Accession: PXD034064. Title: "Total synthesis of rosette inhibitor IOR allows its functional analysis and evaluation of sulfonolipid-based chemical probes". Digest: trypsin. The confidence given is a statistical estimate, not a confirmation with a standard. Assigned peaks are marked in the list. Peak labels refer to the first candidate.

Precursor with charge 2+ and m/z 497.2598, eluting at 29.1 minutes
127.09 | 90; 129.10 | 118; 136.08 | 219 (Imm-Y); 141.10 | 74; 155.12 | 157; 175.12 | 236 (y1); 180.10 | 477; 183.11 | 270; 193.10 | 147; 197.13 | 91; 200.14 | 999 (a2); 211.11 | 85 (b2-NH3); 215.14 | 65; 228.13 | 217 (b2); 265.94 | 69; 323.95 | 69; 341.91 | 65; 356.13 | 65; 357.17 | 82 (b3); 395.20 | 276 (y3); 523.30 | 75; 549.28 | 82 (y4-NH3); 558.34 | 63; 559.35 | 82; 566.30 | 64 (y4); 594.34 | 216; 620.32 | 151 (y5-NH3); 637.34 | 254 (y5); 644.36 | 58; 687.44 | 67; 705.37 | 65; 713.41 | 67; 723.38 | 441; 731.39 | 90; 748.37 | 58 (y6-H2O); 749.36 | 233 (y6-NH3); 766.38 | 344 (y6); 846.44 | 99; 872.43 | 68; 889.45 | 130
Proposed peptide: NLEAK[Carbamyl]GYR [strong]
Elemental formula: C42H68N14O14
Monoisotopic mass: 992.5039 Da
Precursor mass error: +1.1 ppm
Explained intensity: 50%
From protein: Glutamate synthase [NADPH] large chain (GCM10007049_12520, A0A918PU68)
Protein positions: 576-583
Organism: Echinicola pacifica